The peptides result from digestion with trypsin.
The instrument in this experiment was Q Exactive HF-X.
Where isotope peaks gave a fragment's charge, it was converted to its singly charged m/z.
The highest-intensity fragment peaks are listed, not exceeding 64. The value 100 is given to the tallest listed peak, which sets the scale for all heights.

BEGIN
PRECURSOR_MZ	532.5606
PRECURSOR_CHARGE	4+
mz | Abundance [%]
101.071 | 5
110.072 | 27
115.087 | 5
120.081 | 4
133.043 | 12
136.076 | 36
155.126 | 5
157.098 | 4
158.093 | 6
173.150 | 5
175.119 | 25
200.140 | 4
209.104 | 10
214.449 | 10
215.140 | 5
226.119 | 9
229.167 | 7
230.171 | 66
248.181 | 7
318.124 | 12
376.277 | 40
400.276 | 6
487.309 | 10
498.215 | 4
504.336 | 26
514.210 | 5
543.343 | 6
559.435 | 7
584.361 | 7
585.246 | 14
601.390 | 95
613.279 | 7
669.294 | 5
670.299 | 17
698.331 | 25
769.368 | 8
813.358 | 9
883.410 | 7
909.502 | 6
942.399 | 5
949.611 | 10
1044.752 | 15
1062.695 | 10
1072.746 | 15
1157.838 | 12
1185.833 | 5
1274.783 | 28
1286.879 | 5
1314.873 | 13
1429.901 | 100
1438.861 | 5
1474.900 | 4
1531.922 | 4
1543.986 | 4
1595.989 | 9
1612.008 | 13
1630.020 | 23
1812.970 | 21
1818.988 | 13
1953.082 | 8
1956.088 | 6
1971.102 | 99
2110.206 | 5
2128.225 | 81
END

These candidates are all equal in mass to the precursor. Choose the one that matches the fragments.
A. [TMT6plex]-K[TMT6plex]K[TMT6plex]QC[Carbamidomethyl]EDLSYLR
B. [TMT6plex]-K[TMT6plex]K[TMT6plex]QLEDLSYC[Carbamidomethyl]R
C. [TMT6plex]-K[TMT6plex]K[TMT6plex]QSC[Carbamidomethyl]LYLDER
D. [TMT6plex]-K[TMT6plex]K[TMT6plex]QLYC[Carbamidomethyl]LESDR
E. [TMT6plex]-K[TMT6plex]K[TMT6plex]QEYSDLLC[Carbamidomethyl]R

Choice B ([TMT6plex]-K[TMT6plex]K[TMT6plex]QLEDLSYC[Carbamidomethyl]R). Counting the matched b and y ions gives 3 for A, 11 for B, 3 for C, 6 for D and 4 for E.

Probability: 0.99
Explained peaks: immonium Q (101.071), immonium C(cam) (133.043), immonium Y (136.076), y1-NH3 (158.093), y1 (175.119), whole tag (230.171), y2-NH3 (318.124), y3 (498.215), a1 (559.435), y4 (585.246), y5 (698.331), y6 (813.358), y7 (942.399), a3 (1044.752), b3 (1072.746), a4 (1157.838), b4 (1185.833), a5 (1286.879), b5 (1314.873), b6 (1429.901), b8-H2O (1612.008), b8 (1630.020)